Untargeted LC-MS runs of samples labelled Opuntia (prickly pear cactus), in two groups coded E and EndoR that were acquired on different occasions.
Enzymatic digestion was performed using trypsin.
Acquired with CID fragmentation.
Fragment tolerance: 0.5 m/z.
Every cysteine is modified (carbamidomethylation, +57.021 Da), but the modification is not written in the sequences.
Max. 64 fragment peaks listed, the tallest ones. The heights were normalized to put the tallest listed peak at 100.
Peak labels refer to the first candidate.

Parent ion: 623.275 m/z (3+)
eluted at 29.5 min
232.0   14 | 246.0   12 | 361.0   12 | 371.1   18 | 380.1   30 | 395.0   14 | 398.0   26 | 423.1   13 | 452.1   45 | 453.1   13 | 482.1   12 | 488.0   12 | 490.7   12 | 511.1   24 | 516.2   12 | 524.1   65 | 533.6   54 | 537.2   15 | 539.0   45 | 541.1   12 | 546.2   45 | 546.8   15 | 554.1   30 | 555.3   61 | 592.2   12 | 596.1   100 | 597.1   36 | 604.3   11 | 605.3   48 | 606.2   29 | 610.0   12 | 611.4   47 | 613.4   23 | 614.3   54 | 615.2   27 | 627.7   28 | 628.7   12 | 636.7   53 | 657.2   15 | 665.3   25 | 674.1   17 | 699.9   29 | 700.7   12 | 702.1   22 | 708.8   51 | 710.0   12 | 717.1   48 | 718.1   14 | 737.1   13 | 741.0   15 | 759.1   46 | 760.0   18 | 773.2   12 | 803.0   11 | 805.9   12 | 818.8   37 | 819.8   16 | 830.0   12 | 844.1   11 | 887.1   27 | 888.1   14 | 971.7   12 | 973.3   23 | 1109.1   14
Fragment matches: y2 (232.0), y3 (395.0), y4 (452.1), y5 (539.0), y6 (596.1), y7 (759.1), y7^2 (380.1), y9^2 (488.0), b5 (592.2), b9^2 (490.7), b10 (1109.1), b10^2 (555.3), b11^2 (636.7), b12^2 (665.3), b13^2 (708.8), b14^2 (737.1), b15^2 (818.8), b11-H2O^2 (627.7), y4 isotope (453.1), y6 isotope (597.1), y7 isotope (760.0)
Match: KNEYGTAESEYGSGYGR - 0.99
Molecular formula: C79H114N22O31; Monoisotopic mass: 1866.8020 Da; Cleavages seen: 9 of 16; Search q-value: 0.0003; Precursor neutral mass: 1866.803 Da; Stretches of unproven order: K1-G5, T6-E8, G16-R17